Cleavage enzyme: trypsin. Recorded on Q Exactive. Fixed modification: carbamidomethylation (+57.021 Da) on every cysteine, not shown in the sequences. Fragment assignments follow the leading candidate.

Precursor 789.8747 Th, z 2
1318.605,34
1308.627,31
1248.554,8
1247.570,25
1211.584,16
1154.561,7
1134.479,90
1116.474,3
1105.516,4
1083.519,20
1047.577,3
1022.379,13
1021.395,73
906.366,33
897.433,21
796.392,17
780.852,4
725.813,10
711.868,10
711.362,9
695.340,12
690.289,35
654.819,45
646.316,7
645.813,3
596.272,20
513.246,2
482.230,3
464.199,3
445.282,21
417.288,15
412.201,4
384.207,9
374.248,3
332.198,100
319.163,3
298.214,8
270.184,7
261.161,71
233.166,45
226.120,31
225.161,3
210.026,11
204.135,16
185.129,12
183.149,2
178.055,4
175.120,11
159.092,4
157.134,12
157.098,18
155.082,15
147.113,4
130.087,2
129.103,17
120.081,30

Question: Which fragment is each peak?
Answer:
ion	m/z
y1 +R	175.120
y3 +CE	464.199
y5 +PE	690.289
y7 +DT	906.366
y8 +D	1021.395
y9 +I	1134.479
y10 +I	1247.570
y11 +A	1318.605
b2 +FL	261.161
b3 +A	332.198
b4 +I	445.282
y9-H2O	1116.474
a2	233.166
a4	417.288
int. LA-CO	157.134
int. LA	185.129
int. LAI	298.214
imm(F)	120.081

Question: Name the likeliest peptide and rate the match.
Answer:
  FLAIIDDTPECER [very high, 99%]
Likely also present: GVLPGAWTTVNYDGK, charge 2, m/z 789.40; its peaks: y1 147.113, b2 157.098, y2 204.135, b3 270.184, y3 319.163, y4 482.230, y5 596.272, y6 695.340, y7 796.392, y8 897.433, y9 1083.519, y10 1154.561, y12 1308.627